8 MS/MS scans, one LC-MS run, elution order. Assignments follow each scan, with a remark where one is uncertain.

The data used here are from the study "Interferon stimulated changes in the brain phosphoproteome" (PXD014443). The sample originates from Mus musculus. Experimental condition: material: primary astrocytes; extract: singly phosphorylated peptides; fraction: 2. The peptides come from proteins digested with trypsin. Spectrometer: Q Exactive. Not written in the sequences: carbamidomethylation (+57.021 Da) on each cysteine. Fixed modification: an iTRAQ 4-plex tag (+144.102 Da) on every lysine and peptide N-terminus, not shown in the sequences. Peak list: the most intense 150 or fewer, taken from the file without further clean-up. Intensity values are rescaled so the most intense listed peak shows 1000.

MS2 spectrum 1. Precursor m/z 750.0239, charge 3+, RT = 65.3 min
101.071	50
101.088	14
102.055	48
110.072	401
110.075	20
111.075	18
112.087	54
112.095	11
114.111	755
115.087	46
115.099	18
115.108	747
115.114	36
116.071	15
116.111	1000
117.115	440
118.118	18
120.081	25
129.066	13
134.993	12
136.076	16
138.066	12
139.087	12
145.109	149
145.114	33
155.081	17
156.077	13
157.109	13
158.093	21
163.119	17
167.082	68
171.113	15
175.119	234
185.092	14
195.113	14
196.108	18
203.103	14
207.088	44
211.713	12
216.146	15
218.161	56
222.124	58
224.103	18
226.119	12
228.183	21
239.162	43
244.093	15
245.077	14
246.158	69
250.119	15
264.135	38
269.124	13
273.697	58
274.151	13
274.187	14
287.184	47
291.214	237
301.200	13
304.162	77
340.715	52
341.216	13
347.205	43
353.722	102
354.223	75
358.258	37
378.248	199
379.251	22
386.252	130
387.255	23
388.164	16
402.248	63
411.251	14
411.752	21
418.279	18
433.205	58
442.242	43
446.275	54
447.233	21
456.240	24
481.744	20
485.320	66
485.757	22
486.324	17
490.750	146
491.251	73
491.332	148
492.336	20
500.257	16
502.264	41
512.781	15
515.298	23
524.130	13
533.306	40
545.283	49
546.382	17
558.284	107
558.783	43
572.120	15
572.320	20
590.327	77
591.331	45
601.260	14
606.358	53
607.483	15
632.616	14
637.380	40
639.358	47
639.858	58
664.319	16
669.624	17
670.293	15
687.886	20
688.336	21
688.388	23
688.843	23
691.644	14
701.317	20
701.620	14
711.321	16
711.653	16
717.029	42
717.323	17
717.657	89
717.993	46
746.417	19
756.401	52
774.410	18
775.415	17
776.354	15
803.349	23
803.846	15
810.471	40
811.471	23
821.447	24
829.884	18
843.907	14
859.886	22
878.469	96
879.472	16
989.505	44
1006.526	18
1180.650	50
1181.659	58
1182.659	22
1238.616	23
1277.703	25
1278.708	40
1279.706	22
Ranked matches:
1) TTVSGPSHS(+79.97)YQGSQDLSK with an M+1 precursor	98%
Fragment assignments: 101.071 -> imm(Q) | 110.072 -> imm(H) | 111.075 -> imm(H) isotope | 114.111 -> tag reporter | 115.108 -> tag reporter | 115.114 -> tag reporter | 116.111 -> tag reporter | 117.115 -> tag reporter | 118.118 -> tag reporter isotope | 136.076 -> imm(Y) | 145.109 -> tag ion | 155.081 -> int. GP | 167.082 -> int. PS-H2O | 185.092 -> int. PS | 218.161 -> a1 | 244.093 -> int. QD | 246.158 -> b1 | 274.187 -> y1-NH3 | 291.214 -> y1 | 347.205 -> b2 | 378.248 -> y2 | 379.251 -> y2 isotope | 418.279 -> a3 | 446.275 -> b3 | 447.233 -> b8-H2O++ | 456.240 -> b8++ | 490.750 -> b9-H3PO4++ | 491.251 -> b9-H3PO4++ isotope | 491.332 -> y3 | 492.336 -> y3 isotope | 515.298 -> b4-H2O | 533.306 -> b4 | 572.320 -> b5-H2O | 590.327 -> b5 | 591.331 -> b5 isotope | 606.358 -> y4 | 688.336 -> y11-H3PO4++ | 688.843 -> y11-H3PO4++ isotope | 717.029 -> prec-H3PO4+++ | 746.417 -> a7 | 756.401 -> b7-H2O | 774.410 -> b7 | 775.415 -> b7 isotope | 821.447 -> y6 | 829.884 -> b15-H3PO4++ | 878.469 -> y7 | 879.472 -> y7 isotope | 989.505 -> y8-NH3 | 1006.526 -> y8 | 1238.616 -> y10-H3PO4

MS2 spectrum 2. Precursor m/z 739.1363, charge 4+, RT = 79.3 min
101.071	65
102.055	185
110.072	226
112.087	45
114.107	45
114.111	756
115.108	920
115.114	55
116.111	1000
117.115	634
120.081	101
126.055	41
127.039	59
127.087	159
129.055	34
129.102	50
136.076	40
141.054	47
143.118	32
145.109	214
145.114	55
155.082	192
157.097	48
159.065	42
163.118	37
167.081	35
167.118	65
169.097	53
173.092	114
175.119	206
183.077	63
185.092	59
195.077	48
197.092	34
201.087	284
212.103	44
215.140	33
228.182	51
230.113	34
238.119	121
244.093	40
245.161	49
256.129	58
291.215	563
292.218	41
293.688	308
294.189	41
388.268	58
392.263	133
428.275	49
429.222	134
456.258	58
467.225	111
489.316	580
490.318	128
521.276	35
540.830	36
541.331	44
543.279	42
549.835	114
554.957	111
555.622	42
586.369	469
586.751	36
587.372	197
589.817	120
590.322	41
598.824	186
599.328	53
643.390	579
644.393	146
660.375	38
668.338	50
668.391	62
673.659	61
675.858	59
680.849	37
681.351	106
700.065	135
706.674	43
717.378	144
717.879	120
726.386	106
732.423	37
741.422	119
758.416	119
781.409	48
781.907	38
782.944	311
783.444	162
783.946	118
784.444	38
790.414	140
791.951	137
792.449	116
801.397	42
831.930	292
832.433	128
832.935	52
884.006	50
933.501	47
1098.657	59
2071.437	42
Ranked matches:
1) KRSLQS(+79.97)QPGTQTLAEAEDGPPTK with an M+2 precursor	80%
2) KRS(+79.97)LQSQPGTQTLAEAEDGPPTK with an M+2 precursor	15%
Fragment assignments for the leading candidate: 101.071 -> imm(Q) | 102.055 -> imm(E) | 112.087 -> imm(R-NH3) | 114.107 -> tag reporter | 114.111 -> tag reporter | 115.108 -> tag reporter | 115.114 -> tag reporter | 116.111 -> tag reporter | 117.115 -> tag reporter | 127.087 -> int. PG-CO | 145.109 -> tag ion | 155.082 -> int. PG | 173.092 -> int. AE-CO | 183.077 -> int. AE-H2O | 201.087 -> int. AE | 212.103 -> int. TQ-H2O | 215.140 -> int. TL | 230.113 -> int. TQ | 238.119 -> int. PGT-H2O | 245.161 -> y3++ | 256.129 -> int. PGT | 291.215 -> y1 | 292.218 -> y1 isotope | 293.688 -> y4++ | 294.189 -> y4++ isotope | 392.263 -> y2 | 489.316 -> y3 | 490.318 -> y3 isotope | 549.835 -> b7-H3PO4++ | 586.369 -> y4 | 587.372 -> y4 isotope | 589.817 -> b7-H2O++ | 590.322 -> b7-H2O++ isotope | 598.824 -> b7++ | 599.328 -> b7++ isotope | 643.390 -> y5 | 644.393 -> y5 isotope | 675.858 -> b9++ | 717.378 -> b10-H2O++ | 717.879 -> b10-H2O++ isotope | 726.386 -> b10++ | 741.422 -> b11-H3PO4++ | 758.416 -> y6 | 781.409 -> b11-H2O++ | 781.907 -> b11-H2O++ isotope | 790.414 -> b11++ | 791.951 -> b12-H3PO4++ | 792.449 -> b12-H3PO4++ isotope | 831.930 -> b12-H2O++ | 832.433 -> b12-H2O++ isotope | 832.935 -> b12-H2O++ 2nd isotope | 884.006 -> b14-H3PO4++ | 1098.657 -> b7-H3PO4

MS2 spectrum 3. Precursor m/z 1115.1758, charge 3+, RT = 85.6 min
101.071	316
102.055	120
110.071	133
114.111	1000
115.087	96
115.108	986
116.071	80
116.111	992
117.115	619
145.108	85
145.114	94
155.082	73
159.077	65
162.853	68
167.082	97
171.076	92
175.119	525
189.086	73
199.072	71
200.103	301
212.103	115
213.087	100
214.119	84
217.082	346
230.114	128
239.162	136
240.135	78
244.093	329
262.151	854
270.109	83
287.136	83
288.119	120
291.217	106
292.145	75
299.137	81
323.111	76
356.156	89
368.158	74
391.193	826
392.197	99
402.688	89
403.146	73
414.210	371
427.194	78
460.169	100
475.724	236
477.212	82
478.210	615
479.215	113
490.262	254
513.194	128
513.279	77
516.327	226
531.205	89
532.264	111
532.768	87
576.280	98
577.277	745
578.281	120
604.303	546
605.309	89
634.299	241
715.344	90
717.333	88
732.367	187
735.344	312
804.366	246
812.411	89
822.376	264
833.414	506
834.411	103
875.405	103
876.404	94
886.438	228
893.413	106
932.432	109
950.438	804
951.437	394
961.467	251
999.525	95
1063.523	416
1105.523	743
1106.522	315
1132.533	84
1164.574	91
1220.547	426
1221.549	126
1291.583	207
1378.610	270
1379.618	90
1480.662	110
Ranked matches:
1) M(+15.99)ADVGTSAGISEADGAAAQTSADGSQTQNVESR with an M+1 precursor	55%
2) M(+15.99)ADVGTSAGISEADGAAAQ(+0.98)TSADGSQTQNVESR	40%
Fragment assignments for the leading candidate: 101.071 -> imm(Q) | 102.055 -> imm(E) | 114.111 -> tag reporter | 115.108 -> tag reporter | 116.111 -> tag reporter | 117.115 -> tag reporter | 145.108 -> tag ion | 159.077 -> int. GT | 171.076 -> int. TS-H2O | 175.119 -> y1 | 189.086 -> int. TS | 199.072 -> int. SE-H2O | 200.103 -> int. AQ | 212.103 -> int. QT-H2O | 214.119 -> int. NV | 217.082 -> int. SE | 230.114 -> int. QT | 244.093 -> int. ADG | 262.151 -> y2 | 270.109 -> int. SEA-H2O | 288.119 -> int. SEA | 292.145 -> b1 | 391.193 -> y3 | 392.197 -> y3 isotope | 403.146 -> int. SEAD | 414.210 -> b3-CH4SO | 478.210 -> b3 | 479.215 -> b3 isotope | 490.262 -> y4 | 513.279 -> b4-CH4SO | 577.277 -> b4 | 578.281 -> b4 isotope | 604.303 -> y5 | 605.309 -> y5 isotope | 634.299 -> b5 | 715.344 -> y6-NH3 | 717.333 -> b6-H2O | 732.367 -> y6 | 735.344 -> b6 | 804.366 -> y15++ | 822.376 -> b7 | 833.414 -> y7 | 834.411 -> y7 isotope | 875.405 -> y17++ | 886.438 -> b9-CH4SO | 893.413 -> b8 | 932.432 -> b9-H2O | 950.438 -> b9 | 951.437 -> b9 isotope | 961.467 -> y8 | 999.525 -> b10-CH4SO | 1063.523 -> b10 | 1105.523 -> y10 | 1106.522 -> y10 isotope | 1132.533 -> b11-H2O | 1220.547 -> y11 | 1221.549 -> y11 isotope | 1291.583 -> y12 | 1378.610 -> y13 | 1379.618 -> y13 isotope

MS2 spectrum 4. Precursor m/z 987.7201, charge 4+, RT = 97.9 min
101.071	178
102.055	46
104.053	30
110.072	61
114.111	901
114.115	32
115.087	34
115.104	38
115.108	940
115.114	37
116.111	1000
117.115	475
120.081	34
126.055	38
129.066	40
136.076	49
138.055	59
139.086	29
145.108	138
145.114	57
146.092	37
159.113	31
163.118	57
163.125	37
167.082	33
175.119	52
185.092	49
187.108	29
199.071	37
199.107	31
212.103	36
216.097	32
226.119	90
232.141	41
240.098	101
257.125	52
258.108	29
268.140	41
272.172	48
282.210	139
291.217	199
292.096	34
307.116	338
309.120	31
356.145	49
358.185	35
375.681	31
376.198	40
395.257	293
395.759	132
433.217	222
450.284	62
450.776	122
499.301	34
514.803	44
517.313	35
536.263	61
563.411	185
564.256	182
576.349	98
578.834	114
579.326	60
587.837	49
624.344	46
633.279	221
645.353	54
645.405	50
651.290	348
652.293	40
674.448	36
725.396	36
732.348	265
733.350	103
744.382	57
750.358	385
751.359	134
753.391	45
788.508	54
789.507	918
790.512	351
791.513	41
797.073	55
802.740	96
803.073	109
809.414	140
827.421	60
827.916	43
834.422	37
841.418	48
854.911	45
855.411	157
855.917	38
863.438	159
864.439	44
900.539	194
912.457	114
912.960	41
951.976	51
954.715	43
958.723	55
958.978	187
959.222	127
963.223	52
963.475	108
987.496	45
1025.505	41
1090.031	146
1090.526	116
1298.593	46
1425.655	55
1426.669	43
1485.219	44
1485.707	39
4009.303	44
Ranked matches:
1) SGSGMSVISSSSVDQRLPEEPS(+79.97)SEDEQQPEKK with an M+1 precursor	35%
2) SGSGMSVISSSSVDQRLPEEPSS(+79.97)EDEQQPEKK with an M+1 precursor	35%
3) SGSGMSVISSSSVDQ(+0.98)RLPEEPS(+79.97)SEDEQQPEKK	20%
Fragment assignments for the leading candidate: 101.071 -> imm(Q) | 102.055 -> imm(E) | 104.053 -> imm(M) | 114.111 -> tag reporter | 114.115 -> tag reporter | 115.104 -> tag reporter | 115.108 -> tag reporter | 115.114 -> tag reporter | 116.111 -> tag reporter | 117.115 -> tag reporter | 145.108 -> tag ion | 159.113 -> int. SV-CO | 187.108 -> int. SV | 226.119 -> int. QP | 232.141 -> b1 | 240.098 -> int. EQ-H2O | 257.125 -> int. QQ | 258.108 -> int. EQ | 282.210 -> y2++ | 291.217 -> y1 | 356.145 -> int. PEE | 358.185 -> b3-H2O | 376.198 -> b3 | 395.257 -> y4++ | 395.759 -> y4++ isotope | 433.217 -> b4 | 450.284 -> y5-H2O++ | 450.776 -> y5-NH3++ | 499.301 -> int. PEK | 514.803 -> y6-NH3++ | 536.263 -> a5 | 563.411 -> y2 | 564.256 -> b5 | 578.834 -> y7-H2O++ | 579.326 -> y7-NH3++ | 587.837 -> y7++ | 633.279 -> b6-H2O | 645.353 -> y8++ | 651.290 -> b6 | 652.293 -> b6 isotope | 674.448 -> y3-H2O | 732.348 -> b7-H2O | 733.350 -> b7-H2O isotope | 744.382 -> y10-H2O++ | 750.358 -> b7 | 751.359 -> b7 isotope | 753.391 -> y10++ | 789.507 -> y4 | 790.512 -> y4 isotope | 791.513 -> y4 2nd isotope | 855.411 -> b16++ | 855.917 -> b16++ isotope | 863.438 -> b8 | 864.439 -> b8 isotope | 900.539 -> y5-NH3 | 951.976 -> b18-NH3++ | 1425.655 -> b14 | 1426.669 -> b14 isotope

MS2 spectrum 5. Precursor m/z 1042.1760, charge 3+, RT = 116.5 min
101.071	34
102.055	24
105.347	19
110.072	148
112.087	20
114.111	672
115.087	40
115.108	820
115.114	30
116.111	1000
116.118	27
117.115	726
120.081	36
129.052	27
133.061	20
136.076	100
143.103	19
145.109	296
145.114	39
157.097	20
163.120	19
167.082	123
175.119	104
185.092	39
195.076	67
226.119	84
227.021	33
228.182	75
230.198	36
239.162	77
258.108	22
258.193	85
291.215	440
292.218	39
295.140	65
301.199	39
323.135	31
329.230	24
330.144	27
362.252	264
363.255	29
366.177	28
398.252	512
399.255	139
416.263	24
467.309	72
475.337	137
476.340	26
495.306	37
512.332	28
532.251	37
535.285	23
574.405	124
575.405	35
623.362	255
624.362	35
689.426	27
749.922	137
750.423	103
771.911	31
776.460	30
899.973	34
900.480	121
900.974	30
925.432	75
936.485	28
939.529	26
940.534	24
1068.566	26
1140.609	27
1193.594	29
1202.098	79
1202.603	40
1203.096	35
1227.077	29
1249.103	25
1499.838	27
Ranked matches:
1) LAS(+79.97)PQPSYAADANDSKAEYSDVLAK with an M+1 precursor	90%
2) LAS(+79.97)PQPSYAADAN(+0.98)DSKAEYSDVLAK	5%
Fragment assignments for the leading candidate: 101.071 -> imm(Q) | 102.055 -> imm(E) | 114.111 -> tag reporter | 115.108 -> tag reporter | 115.114 -> tag reporter | 116.111 -> tag reporter | 116.118 -> tag reporter | 117.115 -> tag reporter | 136.076 -> imm(Y) | 145.109 -> tag ion | 157.097 -> int. PS-CO | 167.082 -> int. PS-H2O | 185.092 -> int. PS | 226.119 -> int. PQ | 230.198 -> a1 | 258.108 -> int. AAD | 258.193 -> b1 | 291.215 -> y1 | 292.218 -> y1 isotope | 329.230 -> b2 | 362.252 -> y2 | 363.255 -> y2 isotope | 398.252 -> b3-H3PO4 | 399.255 -> b3-H3PO4 isotope | 475.337 -> y3 | 476.340 -> y3 isotope | 495.306 -> b4-H3PO4 | 574.405 -> y4 | 575.405 -> y4 isotope | 623.362 -> b5-H3PO4 | 624.362 -> b5-H3PO4 isotope | 689.426 -> y5 | 749.922 -> y11++ | 750.423 -> y11++ isotope | 776.460 -> y6 | 899.973 -> y14++ | 900.480 -> y14++ isotope | 900.974 -> y14++ 2nd isotope | 939.529 -> y7 | 940.534 -> y7 isotope | 1068.566 -> y8 | 1193.594 -> y20-NH3++ | 1202.098 -> y20++ | 1202.603 -> y20++ isotope | 1203.096 -> y20++ 2nd isotope

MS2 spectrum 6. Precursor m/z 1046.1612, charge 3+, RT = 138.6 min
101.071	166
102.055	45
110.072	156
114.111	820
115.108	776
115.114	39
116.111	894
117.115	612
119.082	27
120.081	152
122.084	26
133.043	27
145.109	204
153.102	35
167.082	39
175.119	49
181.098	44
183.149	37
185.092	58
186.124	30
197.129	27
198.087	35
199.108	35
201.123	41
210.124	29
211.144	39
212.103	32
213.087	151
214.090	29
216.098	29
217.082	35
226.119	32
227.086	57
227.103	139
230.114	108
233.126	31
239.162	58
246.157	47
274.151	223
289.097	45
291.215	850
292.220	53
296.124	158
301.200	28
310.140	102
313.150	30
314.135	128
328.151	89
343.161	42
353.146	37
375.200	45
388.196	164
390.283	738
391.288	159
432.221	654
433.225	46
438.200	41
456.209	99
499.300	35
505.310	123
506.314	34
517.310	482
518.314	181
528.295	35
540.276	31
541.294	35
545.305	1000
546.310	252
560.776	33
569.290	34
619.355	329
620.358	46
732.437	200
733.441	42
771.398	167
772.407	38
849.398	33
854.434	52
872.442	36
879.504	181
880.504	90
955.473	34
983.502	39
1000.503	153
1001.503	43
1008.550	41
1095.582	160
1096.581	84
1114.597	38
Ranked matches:
1) ETGLPETQLSGT(+79.97)PDTCQSEFLNDVK with an M+2 precursor	55%
2) ETGLPETQLS(+79.97)GTPDTCQSEFLNDVK with an M+2 precursor	30%
3) ETGLPETQLSGTPDT(+79.97)CQSEFLNDVK with an M+2 precursor	15%
Fragment assignments for the leading candidate: 101.071 -> imm(Q) | 102.055 -> imm(E) | 114.111 -> tag reporter | 115.108 -> tag reporter | 115.114 -> tag reporter | 116.111 -> tag reporter | 117.115 -> tag reporter | 120.081 -> imm(F) | 133.043 -> imm(C(cam)) | 145.109 -> tag ion | 183.149 -> int. LP-CO | 185.092 -> int. PD-CO | 198.087 -> int. QS-H2O | 199.108 -> int. PE-CO | 201.123 -> int. LS | 211.144 -> int. LP | 212.103 -> int. TQ-H2O | 213.087 -> int. PD | 214.090 -> int. PD isotope | 216.098 -> int. QS | 217.082 -> int. DT | 227.103 -> int. PE | 230.114 -> int. TQ | 246.157 -> a1 | 274.151 -> b1 | 289.097 -> int. CQ | 291.215 -> y1 | 292.220 -> y1 isotope | 296.124 -> int. PDT-H2O | 310.140 -> int. PET-H2O | 314.135 -> int. PDT | 328.151 -> int. PET | 343.161 -> int. LND | 375.200 -> b2 | 390.283 -> y2 | 391.288 -> y2 isotope | 432.221 -> b3 | 433.225 -> b3 isotope | 456.209 -> int. PETQ | 505.310 -> y3 | 506.314 -> y3 isotope | 517.310 -> a4 | 518.314 -> a4 isotope | 545.305 -> b4 | 546.310 -> b4 isotope | 569.290 -> int. PETQL | 619.355 -> y4 | 620.358 -> y4 isotope | 732.437 -> y5 | 733.441 -> y5 isotope | 771.398 -> b6 | 772.407 -> b6 isotope | 854.434 -> b7-H2O | 872.442 -> b7 | 879.504 -> y6 | 880.504 -> y6 isotope | 1000.503 -> b8 | 1001.503 -> b8 isotope | 1008.550 -> y7 | 1095.582 -> y8 | 1096.581 -> y8 isotope

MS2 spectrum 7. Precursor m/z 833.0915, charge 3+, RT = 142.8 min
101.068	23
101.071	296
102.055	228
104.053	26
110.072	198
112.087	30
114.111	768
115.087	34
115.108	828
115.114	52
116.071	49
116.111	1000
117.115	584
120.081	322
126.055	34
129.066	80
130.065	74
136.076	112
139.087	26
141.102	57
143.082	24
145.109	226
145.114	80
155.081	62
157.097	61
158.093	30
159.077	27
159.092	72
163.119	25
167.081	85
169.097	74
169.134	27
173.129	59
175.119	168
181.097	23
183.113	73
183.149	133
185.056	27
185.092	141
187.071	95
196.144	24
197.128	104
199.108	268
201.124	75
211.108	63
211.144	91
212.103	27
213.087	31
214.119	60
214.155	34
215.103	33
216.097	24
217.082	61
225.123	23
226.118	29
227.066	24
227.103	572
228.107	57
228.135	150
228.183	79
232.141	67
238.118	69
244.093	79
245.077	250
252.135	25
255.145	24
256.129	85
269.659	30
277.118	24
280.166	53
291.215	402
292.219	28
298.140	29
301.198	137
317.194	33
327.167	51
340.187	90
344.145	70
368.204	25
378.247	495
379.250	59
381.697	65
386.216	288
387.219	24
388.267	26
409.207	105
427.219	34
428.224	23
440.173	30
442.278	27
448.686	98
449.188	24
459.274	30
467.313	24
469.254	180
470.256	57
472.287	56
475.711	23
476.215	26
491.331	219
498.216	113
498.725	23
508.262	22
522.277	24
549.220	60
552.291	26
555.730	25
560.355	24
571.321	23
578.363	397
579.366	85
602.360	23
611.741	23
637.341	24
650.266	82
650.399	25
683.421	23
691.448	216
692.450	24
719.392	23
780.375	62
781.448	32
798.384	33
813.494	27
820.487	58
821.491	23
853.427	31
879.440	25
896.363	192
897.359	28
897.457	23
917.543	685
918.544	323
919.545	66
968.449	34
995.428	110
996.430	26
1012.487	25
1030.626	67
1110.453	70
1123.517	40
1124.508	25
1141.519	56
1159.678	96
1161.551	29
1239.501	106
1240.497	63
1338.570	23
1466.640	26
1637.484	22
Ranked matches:
1) ATS(+79.97)PSNNVDEVQIPEISLSK with an M+1 precursor	90%
Fragment assignments: 101.071 -> imm(Q) | 102.055 -> imm(E) | 114.111 -> tag reporter | 115.108 -> tag reporter | 115.114 -> tag reporter | 116.111 -> tag reporter | 117.115 -> tag reporter | 145.109 -> tag ion | 291.215 -> y1 | 292.219 -> y1 isotope | 317.194 -> b2 | 340.187 -> int. IPE | 344.145 -> int. VDE | 378.247 -> y2 | 379.250 -> y2 isotope | 386.216 -> b3-H3PO4 | 387.219 -> b3-H3PO4 isotope | 427.219 -> int. PEIS | 459.274 -> y7++ | 491.331 -> y3 | 560.355 -> y4-H2O | 578.363 -> y4 | 579.366 -> y4 isotope | 650.266 -> b5-H2O | 691.448 -> y5 | 692.450 -> y5 isotope | 798.384 -> b7-H3PO4 | 820.487 -> y6 | 821.491 -> y6 isotope | 896.363 -> b7 | 897.359 -> b7 isotope | 897.457 -> b8-H3PO4 | 917.543 -> y7 | 918.544 -> y7 isotope | 919.545 -> y7 2nd isotope | 995.428 -> b8 | 996.430 -> b8 isotope | 1012.487 -> b9-H3PO4 | 1030.626 -> y8 | 1110.453 -> b9 | 1141.519 -> b10-H3PO4 | 1239.501 -> b10 | 1240.497 -> b10 isotope | 1338.570 -> b11 | 1466.640 -> b12

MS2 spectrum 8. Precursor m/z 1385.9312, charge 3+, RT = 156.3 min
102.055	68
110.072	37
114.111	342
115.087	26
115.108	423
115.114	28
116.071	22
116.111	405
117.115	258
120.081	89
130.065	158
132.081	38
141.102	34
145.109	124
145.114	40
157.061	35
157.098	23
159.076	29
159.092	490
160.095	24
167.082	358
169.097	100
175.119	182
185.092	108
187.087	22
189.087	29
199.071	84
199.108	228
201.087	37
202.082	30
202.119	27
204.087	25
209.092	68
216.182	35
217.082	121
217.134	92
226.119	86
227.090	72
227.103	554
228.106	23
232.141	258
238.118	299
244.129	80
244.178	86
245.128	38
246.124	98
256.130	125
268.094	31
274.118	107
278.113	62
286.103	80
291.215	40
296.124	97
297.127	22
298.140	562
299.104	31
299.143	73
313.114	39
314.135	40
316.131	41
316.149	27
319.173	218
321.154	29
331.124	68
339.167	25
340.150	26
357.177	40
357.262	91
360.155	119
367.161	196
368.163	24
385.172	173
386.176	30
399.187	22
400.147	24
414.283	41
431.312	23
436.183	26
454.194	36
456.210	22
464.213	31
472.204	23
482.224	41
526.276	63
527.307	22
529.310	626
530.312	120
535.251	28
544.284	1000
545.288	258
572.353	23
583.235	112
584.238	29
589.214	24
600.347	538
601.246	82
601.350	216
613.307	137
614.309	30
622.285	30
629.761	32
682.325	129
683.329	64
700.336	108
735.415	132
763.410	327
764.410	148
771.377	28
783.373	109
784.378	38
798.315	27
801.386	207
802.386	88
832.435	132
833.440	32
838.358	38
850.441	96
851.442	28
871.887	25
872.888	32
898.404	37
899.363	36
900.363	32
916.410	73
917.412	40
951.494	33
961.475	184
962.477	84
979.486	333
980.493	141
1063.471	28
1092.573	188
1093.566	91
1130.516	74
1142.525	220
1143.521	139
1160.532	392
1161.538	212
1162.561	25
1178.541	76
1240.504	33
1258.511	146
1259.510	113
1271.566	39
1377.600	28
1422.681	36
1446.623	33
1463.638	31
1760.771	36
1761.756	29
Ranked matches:
1) VLGDAYSELSENSESWEPSAPEASSEPFDTSS(+79.97)PQSGR with an M+2 precursor	98%
Fragment assignments: 102.055 -> imm(E) | 114.111 -> tag reporter | 115.108 -> tag reporter | 115.114 -> tag reporter | 116.111 -> tag reporter | 117.115 -> tag reporter | 120.081 -> imm(F) | 141.102 -> int. AP-CO | 145.109 -> tag ion | 157.098 -> int. PS-CO | 159.076 -> int. SA | 159.092 -> imm(W) | 160.095 -> imm(W) isotope | 167.082 -> int. PS-H2O | 169.097 -> int. AP | 175.119 -> y1 | 185.092 -> int. PS | 189.087 -> int. TS | 199.071 -> int. SE-H2O | 199.108 -> int. EP-CO | 201.087 -> int. EA | 202.082 -> int. NS | 209.092 -> int. EP-H2O | 216.182 -> a1 | 217.082 -> int. SE | 217.134 -> int. PF-CO | 226.119 -> int. PQ | 227.103 -> int. EP | 228.106 -> int. EP isotope | 232.141 -> y2 | 238.118 -> int. PSA-H2O | 244.178 -> b1 | 245.128 -> int. PF | 246.124 -> int. SW-CO | 256.130 -> int. PSA | 274.118 -> int. SW | 296.124 -> int. EPS-H2O | 297.127 -> int. EPS-H2O isotope | 298.140 -> int. APE | 299.143 -> int. APE isotope | 313.114 -> int. SEN-H2O | 314.135 -> int. EPS | 316.131 -> int. WE | 319.173 -> y3 | 331.124 -> int. SEN | 357.177 -> int. LGDA | 357.262 -> b2 | 360.155 -> int. PFD | 385.172 -> int. EPSA | 386.176 -> int. EPSA isotope | 414.283 -> b3 | 472.204 -> int. PEASS | 482.224 -> int. PSAPE | 526.276 -> y5-H2O | 529.310 -> b4 | 530.312 -> b4 isotope | 544.284 -> y5 | 545.288 -> y5 isotope | 572.353 -> a5 | 600.347 -> b5 | 601.246 -> int. PEASSE | 601.350 -> b5 isotope | 613.307 -> y6-H3PO4 | 614.309 -> y6-H3PO4 isotope | 629.761 -> y11++ | 700.336 -> y7-H3PO4 | 735.415 -> a6 | 763.410 -> b6 | 764.410 -> b6 isotope | 798.315 -> y7 | 801.386 -> y8-H3PO4 | 802.386 -> y8-H3PO4 isotope | 832.435 -> b7-H2O | 833.440 -> b7-H2O isotope | 850.441 -> b7 | 851.442 -> b7 isotope | 899.363 -> y8 | 900.363 -> y8 isotope | 916.410 -> y9-H3PO4 | 917.412 -> y9-H3PO4 isotope | 951.494 -> a8 | 961.475 -> b8-H2O | 962.477 -> b8-H2O isotope | 979.486 -> b8 | 980.493 -> b8 isotope | 1092.573 -> b9 | 1160.532 -> y11-H3PO4 | 1161.538 -> y11-H3PO4 isotope | 1240.504 -> y11-H2O | 1258.511 -> y11 | 1259.510 -> y11 isotope | 1422.681 -> b12 | 1463.638 -> y14-H3PO4 | 1760.771 -> y17-H3PO4